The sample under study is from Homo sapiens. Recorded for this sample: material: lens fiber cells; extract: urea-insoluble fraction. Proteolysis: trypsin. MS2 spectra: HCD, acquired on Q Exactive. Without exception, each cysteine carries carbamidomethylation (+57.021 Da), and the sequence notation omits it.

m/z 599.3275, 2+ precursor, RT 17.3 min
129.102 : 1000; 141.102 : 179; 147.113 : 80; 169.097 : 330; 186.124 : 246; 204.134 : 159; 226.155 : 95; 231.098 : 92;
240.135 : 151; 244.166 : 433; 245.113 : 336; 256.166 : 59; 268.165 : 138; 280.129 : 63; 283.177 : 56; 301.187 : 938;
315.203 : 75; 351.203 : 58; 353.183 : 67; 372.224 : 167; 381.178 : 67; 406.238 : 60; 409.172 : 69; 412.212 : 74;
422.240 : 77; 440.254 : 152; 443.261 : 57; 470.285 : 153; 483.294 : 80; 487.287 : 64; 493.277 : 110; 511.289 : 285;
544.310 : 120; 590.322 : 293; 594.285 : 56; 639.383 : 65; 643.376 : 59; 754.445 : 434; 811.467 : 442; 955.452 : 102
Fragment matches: nothing assigned
Sequence: unknown